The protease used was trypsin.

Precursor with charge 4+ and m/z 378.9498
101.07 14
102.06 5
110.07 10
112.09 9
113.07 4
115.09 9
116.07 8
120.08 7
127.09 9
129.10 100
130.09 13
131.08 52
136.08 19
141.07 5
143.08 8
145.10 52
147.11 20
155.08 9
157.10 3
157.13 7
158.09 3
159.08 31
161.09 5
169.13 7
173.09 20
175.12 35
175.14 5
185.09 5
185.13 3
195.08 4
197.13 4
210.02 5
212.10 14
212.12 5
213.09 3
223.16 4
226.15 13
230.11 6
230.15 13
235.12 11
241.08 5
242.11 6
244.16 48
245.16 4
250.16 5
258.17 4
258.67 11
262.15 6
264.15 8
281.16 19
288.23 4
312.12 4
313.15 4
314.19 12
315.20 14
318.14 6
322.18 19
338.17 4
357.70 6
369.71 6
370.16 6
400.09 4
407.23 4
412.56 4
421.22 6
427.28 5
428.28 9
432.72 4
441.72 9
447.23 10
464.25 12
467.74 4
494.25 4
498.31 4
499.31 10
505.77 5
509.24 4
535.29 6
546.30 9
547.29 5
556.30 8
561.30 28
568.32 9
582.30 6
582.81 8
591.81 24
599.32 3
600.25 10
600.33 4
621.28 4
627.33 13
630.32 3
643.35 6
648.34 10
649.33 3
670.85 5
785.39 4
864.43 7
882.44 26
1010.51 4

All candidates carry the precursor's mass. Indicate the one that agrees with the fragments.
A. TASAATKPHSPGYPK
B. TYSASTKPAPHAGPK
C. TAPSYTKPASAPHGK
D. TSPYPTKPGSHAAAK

The answer is A, TASAATKPHSPGYPK.

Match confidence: 0.99
Assigned peaks: immonium H = 110.07, y1-H2O = 129.10, y1-NH3 = 130.09, immonium Y = 136.08, a2 = 145.10, y1 = 147.11, b2-H2O = 155.08, b2 = 173.09, int ASA-H2O = 212.10, y2-H2O = 226.15, int ASA = 230.11, b3-H2O = 242.11, y2 = 244.16, y2 13C = 245.16, y5++ = 281.16, b4-H2O = 313.15, int PGY = 318.14, y3 = 407.23, y8-H2O++ = 432.72, y8++ = 441.72, y4 = 464.25, b10-H2O++ = 467.74, y9++ = 505.77, y10-H2O++ = 547.29, y10++ = 556.30, y5 = 561.30, y11-H2O++ = 582.81, y11++ = 591.81, y12++ = 627.33, y6-H2O = 630.32, y6 = 648.34, y6 13C = 649.33, y13++ = 670.85, y7 = 785.39, y8-H2O = 864.43, y8 = 882.44